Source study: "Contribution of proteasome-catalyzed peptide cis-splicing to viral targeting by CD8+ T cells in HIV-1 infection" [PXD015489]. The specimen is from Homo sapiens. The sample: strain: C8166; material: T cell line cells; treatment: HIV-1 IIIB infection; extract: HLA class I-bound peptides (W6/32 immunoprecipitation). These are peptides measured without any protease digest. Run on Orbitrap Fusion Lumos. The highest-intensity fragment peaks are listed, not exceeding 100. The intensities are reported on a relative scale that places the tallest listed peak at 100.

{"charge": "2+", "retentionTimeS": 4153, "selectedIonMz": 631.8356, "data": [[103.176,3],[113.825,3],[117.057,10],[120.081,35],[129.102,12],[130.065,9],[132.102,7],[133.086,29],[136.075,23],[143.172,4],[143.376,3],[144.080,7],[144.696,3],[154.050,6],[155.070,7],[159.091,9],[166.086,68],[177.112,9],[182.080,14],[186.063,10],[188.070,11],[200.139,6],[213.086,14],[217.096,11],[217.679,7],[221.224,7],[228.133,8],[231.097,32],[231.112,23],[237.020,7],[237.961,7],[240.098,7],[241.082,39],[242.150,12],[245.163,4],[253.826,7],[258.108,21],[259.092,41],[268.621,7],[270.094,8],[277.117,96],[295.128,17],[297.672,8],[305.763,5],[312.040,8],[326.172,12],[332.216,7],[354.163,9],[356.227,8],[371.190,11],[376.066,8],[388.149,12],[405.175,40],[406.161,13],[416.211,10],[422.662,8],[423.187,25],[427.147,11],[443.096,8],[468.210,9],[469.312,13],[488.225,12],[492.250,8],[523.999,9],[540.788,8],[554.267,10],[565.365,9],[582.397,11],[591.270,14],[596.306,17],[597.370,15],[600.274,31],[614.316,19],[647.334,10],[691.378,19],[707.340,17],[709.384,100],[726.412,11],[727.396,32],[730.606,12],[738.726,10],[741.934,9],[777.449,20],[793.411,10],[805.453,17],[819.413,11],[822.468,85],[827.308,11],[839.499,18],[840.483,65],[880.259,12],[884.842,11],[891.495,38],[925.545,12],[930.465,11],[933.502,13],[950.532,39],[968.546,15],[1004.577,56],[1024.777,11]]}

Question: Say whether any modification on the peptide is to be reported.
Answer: No, none.

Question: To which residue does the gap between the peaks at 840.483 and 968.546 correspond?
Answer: The peaks are 128.063 apart, matching glutamine (Q) with residue mass 128.059.

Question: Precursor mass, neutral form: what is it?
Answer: M = (m/z − 1.00728) × 2 = 1261.657 Da.

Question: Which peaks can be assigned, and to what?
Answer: 166.086 -> y1 +F | 295.128 -> y2 +E | 423.187 -> y3 +Q | 777.449 -> y6 +KLI | 891.495 -> y7 +N | 1004.577 -> y8 +L | 259.092 -> b2 +EE | 614.316 -> b5 +LNK | 727.396 -> b6 +L | 840.483 -> b7 +I | 968.546 -> b8 +Q | 277.117 -> y2-H2O | 405.175 -> y3-H2O | 406.161 -> y3-NH3 | 241.082 -> b2-H2O | 354.163 -> b3-H2O | 468.210 -> b4-H2O | 596.306 -> b5-H2O | 709.384 -> b6-H2O | 822.468 -> b7-H2O | 950.532 -> b8-H2O | 231.097 -> a2 | 200.139 -> LN-CO internal | 228.133 -> LN internal | 240.098 -> QE-H2O internal | 242.150 -> IQ internal | 258.108 -> QE internal | 356.227 -> LNK internal | 371.190 -> IQE internal | 469.312 -> LNKL internal | 120.081 -> Imm-F

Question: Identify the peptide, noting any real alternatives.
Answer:
1) EELNKLIQEF (99%)

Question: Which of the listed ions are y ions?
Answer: y1, y2, y3, y6, y7 and y8.

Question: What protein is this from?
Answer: Nucleotidyltransferase MB21D2 (MB21D2, Q8IYB1), residues 34 to 43.

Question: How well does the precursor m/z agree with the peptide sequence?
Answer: Using the theoretical m/z of 631.8350, one obtains an error of +1.0 ppm.